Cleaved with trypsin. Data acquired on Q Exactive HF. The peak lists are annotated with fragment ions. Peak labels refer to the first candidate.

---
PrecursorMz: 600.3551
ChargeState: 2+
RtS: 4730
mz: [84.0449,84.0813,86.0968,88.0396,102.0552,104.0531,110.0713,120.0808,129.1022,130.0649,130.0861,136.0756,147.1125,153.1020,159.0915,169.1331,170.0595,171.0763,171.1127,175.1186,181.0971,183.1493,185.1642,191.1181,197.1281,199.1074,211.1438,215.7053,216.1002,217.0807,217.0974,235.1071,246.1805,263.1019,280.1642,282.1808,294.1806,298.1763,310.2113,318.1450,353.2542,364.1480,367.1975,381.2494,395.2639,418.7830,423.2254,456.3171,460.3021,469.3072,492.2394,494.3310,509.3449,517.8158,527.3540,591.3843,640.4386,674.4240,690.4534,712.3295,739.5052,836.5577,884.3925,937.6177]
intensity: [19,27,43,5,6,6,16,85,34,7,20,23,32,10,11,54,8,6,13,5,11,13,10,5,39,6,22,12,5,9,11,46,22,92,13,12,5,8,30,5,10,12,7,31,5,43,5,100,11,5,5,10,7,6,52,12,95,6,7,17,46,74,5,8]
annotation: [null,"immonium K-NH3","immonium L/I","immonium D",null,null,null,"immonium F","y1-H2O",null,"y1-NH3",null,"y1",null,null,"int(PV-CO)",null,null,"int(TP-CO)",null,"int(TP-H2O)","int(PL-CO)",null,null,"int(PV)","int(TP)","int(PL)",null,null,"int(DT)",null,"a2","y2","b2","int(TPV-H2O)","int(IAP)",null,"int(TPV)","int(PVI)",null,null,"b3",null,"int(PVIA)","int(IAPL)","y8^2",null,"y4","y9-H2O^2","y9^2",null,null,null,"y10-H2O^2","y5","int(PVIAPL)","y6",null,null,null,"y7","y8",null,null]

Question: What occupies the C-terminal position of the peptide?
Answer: Lysine (K)

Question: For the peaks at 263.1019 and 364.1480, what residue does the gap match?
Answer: Between the peaks lies a gap of 101.0461, matching threonine (T), for which the residue mass is 101.0477.

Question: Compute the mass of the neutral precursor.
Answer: 1198.696 Da; that is (m/z − 1.00728) times 2.

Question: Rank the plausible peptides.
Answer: FDTPVIAPLVK [very high, 99%]

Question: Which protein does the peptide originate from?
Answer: Threonine synthase (IGS65_007990, A0AAX1K1Z2), residues 84 to 94.